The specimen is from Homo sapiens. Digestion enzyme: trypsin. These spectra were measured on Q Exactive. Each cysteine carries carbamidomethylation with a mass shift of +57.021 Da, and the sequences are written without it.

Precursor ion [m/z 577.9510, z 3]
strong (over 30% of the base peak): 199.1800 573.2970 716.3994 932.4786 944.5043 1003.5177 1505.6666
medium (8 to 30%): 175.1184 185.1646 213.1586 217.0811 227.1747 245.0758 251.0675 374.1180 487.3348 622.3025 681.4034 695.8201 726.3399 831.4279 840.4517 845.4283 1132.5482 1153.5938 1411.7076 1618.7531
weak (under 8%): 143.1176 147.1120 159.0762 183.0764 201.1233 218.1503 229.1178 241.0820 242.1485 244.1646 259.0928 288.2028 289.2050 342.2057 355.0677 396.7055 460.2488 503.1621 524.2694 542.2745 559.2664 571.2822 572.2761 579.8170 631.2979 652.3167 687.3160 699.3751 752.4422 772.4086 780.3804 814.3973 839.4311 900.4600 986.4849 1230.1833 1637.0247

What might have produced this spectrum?
LLDEEEATDNDLRAK
Certainty: confident

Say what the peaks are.
147.1120 -> y1; 199.1800 -> a2; 201.1233 -> y2-NH3; 217.0811 -> int. TD; 218.1503 -> y2; 227.1747 -> b2; 229.1178 -> int. LD; 241.0820 -> int. EE-H2O; 245.0758 -> int. DE; 259.0928 -> int. EE; 342.2057 -> b3; 374.1180 -> int. DEE; 487.3348 -> y4; 503.1621 -> int. DEEE; 572.2761 -> p-NH3^3; 622.3025 -> y11-H2O^2; 631.2979 -> y11^2; 687.3160 -> y12-NH3^2; 695.8201 -> y12^2; 699.3751 -> y6-NH3; 716.3994 -> y6; 814.3973 -> y7-NH3; 831.4279 -> y7; 932.4786 -> y8; 986.4849 -> y9-NH3; 1003.5177 -> y9; 1132.5482 -> y10; 1505.6666 -> y13; 1618.7531 -> y14

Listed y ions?
y1, y2, y4, y6, y7, y8, y9, y10, y11, y12, y13 and y14.

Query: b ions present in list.
b2 and b3.

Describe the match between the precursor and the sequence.
A theoretical m/z of 577.9514 puts the error at -0.6 ppm.

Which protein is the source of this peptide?
Programmed cell death 6-interacting protein (PDCD6IP, Q8WUM4), residues 457 to 471.